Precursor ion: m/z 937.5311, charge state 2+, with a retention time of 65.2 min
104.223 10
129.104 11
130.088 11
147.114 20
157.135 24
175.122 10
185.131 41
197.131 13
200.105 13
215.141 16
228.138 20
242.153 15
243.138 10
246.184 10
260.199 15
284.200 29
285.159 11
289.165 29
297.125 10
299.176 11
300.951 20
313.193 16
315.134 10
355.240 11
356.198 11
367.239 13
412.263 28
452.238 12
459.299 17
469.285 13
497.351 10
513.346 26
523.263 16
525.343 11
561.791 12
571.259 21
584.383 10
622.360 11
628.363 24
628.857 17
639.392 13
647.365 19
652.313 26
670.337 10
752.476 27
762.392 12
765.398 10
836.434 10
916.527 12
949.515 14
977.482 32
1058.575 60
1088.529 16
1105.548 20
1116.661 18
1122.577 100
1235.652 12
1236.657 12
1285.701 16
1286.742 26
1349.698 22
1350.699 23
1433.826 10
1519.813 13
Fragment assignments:
ion	m/z
y(10)	1122.577
y(10)-CH4SO	1058.575
b(2)	185.131
b(3)	284.200
y(3)	289.165
b(5)	412.263
b(8)	752.476
y(6)	652.313
a(2)	157.135
y(12) isotope	1350.699
y(12)	1349.698
y(10)-NH3	1105.548
int LN	228.138
y(12)-CH4SO	1285.701
int IE-CO	215.141
y(5)	523.263
int AGL	242.153
y(14)	1519.813
b(7)	639.392
y(10)++	561.791
y(11) isotope	1236.657
y(4)	452.238
y(11)	1235.652
b(6)	525.343
int GLN	285.159
int AGLN	356.198
b(7)-NH3	622.360
b(4)	355.240
a(6)	497.351
y(1)	175.122
y(7)	765.398
int IE	243.138
Proposed sequence: AIVAGLNLPM[Oxidation]LIEAYGGR
Posterior probability: 90%
Other candidates: none found
PTMs: oxidation on M10; Formula: C84H140N22O24S; Theoretical neutral mass: 1873.0132 Da; Precursor mass error: +18.4 ppm; Bond coverage: 13 of 17; Observed mass: 1873.048 Da; Residues whose order the peaks leave open: A1-I2, P9-L11

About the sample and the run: Sample conditions: material: bacterial cells; medium: meat simulation medium; time: exponential growth phase. Digestion: trypsin. Fragmentation was carried out by HCD, with Q Exactive HF-X as the instrument.